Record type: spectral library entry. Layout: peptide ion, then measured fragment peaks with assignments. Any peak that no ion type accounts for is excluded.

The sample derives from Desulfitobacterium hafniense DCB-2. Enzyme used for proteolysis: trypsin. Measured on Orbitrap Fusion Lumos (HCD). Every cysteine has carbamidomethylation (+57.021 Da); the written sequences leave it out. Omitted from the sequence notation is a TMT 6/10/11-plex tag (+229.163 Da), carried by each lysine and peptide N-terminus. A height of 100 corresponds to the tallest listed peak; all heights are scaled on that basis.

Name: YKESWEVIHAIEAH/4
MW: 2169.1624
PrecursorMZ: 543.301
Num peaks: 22
102.055 9 imm(E)
110.072 100 imm(H)
136.076 20 imm(Y)
156.077 53 y1
159.092 8 imm(W)
209.104 19 y2-H2O
227.115 17 y2
230.171 79 intact tag
322.189 10 internal-IHA
338.147 6 y3-H2O
339.173 12 y6^2
356.158 6 y3
440.271 7 b3^2
451.232 8 y4-H2O
469.242 7 y4
483.789 10 b4^2
522.268 10 y5-H2O
540.279 14 y5
576.827 16 b5^2
641.350 87 b6^2
690.884 47 b7^2
747.425 20 b8^2
ID confidence: 99%

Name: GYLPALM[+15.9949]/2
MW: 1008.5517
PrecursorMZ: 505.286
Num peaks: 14
102.056 4 y1-CH4SO
136.076 20 imm(Y)
166.054 75 y1
215.140 13 y2-CH4SO
230.171 56 intact tag
279.139 15 y2
287.193 19 b1
422.263 27 a2
450.259 53 b2
535.348 19 a3
563.344 100 b3
660.397 23 b4
703.439 24 a5
731.434 66 b5
ID confidence: 99%